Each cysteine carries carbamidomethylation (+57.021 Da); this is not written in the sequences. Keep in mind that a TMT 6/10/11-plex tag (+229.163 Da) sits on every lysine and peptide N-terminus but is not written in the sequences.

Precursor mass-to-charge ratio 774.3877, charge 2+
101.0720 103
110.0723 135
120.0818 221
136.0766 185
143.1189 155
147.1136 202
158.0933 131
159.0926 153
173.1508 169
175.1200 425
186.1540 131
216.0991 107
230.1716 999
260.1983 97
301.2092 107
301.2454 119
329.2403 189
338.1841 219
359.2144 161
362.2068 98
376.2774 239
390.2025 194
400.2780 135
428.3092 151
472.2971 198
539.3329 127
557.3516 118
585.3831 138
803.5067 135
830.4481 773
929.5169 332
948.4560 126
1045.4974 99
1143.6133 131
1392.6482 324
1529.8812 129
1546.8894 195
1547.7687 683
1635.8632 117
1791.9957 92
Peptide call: CIGATTFTEYR
ID confidence: probable
Modifications: only the fixed ones; Share of listed intensity explained: 38%; Backbone bonds with an ion: 4 of 10; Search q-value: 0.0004; Protein: ATP-dependent Clp protease ATP-binding subunit ClpA (clpA, Q0K794); Residues: 319-329; Species: Cupriavidus necator
Explained peaks: 230.17 is cleaved tag; 1547.77 is precursor; 175.12 is y1; 120.08 is immonium F; 338.18 is y2; 390.20 is b1; 136.08 is immonium Y; 158.09 is y1-NH3; 1045.50 is y9; 362.21 is a1

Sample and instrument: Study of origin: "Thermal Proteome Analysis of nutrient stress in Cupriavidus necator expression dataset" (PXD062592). Species sampled: Cupriavidus necator H16. The sample: strain: H16; material: cells. The protein sample was treated with trypsin for digestion. Instrument: Q Exactive. Fragment peaks have been charge-reduced to 1+ wherever their charge could be determined.